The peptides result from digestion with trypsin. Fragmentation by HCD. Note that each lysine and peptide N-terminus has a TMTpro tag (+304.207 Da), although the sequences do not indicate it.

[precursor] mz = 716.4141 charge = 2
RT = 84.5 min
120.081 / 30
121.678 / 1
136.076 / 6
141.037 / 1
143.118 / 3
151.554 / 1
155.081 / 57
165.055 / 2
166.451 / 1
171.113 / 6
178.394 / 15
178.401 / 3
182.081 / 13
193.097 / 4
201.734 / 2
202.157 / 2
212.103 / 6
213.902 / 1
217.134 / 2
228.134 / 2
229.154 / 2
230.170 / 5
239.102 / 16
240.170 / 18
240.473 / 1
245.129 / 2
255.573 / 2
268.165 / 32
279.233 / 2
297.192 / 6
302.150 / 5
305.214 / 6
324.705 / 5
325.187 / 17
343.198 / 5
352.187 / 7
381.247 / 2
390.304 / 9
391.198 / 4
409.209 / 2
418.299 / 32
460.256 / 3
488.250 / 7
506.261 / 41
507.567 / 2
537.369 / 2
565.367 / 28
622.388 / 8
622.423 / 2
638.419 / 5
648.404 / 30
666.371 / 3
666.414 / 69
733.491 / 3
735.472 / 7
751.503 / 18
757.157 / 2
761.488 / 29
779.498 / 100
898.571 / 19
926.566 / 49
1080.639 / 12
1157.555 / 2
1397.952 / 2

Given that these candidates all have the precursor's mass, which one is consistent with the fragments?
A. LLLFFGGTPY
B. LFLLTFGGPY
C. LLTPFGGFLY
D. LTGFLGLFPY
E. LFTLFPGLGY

It's E: LFTLFPGLGY.

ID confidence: almost certain, 99%
Peak labels: {"imm. F": 120.08, "imm. Y": 136.08, "int. GL-CO": 143.12, "int. PG": 155.08, "int. GL": 171.11, "y1": 182.08, "int. FP-CO": 217.13, "int. GLG": 228.13, "y2": 239.10, "int. FP": 245.13, "int. PGL": 268.17, "int. FPG": 302.15, "cleaved tag": 305.21, "int. PGLG": 325.19, "y3": 352.19, "a1": 390.30, "y4-H2O": 391.20, "y4": 409.21, "b1": 418.30, "y5": 506.26, "a2": 537.37, "b2": 565.37, "a3": 638.42, "b3-H2O": 648.40, "b3": 666.41, "a4": 751.50, "b4-H2O": 761.49, "b4": 779.50, "a5": 898.57, "b5": 926.57, "b7": 1080.64}